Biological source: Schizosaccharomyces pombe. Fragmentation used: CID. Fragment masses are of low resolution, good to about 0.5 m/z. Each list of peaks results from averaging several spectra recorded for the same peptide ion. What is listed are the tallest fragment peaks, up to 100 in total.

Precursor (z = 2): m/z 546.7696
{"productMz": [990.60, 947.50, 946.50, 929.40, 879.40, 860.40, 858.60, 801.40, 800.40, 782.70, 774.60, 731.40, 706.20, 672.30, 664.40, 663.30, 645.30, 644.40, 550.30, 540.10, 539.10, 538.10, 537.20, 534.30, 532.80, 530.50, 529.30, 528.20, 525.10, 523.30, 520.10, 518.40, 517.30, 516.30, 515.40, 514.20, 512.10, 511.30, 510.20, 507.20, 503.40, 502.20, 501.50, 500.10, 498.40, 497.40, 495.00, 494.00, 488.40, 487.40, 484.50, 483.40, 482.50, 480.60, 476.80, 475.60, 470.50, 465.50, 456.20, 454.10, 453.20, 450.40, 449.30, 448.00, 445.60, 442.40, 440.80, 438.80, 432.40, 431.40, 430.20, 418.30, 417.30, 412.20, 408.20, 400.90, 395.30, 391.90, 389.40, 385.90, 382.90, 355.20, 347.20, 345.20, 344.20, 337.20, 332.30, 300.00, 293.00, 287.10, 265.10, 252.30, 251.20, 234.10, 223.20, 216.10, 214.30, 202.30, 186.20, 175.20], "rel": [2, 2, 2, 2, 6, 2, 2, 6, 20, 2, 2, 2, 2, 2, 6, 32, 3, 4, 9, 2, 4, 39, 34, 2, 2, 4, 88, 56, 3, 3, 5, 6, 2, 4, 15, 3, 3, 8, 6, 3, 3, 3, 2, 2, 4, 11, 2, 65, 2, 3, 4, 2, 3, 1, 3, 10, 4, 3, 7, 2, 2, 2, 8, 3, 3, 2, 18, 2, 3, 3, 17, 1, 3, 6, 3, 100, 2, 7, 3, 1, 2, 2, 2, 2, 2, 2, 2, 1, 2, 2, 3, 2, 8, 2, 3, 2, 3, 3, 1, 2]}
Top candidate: YEHITSQSK, 99%
Modifications: none | Chemical formula: C47H73N13O17 | Theoretical neutral mass: 1091.5247 Da | From protein: Translation initiation factor eIF2B subunit gamma (tif223, P56288) | Location: 180-188 | Protein's organism: Schizosaccharomyces pombe
Fragment ions: 234.10 is y2, 265.10 is a2, 400.90 is y7²⁺, 412.20 is b3-H2O, 430.20 is b3, 431.40 is b3 isotope, 449.30 is y4, 450.40 is y4 isotope, 538.10 is parent-H2O²⁺, 550.30 is y5, 644.40 is b5, 663.30 is y6, 664.40 is y6 isotope, 800.40 is y7, 801.40 is y7 isotope, 946.50 is b8, 947.50 is b8 isotope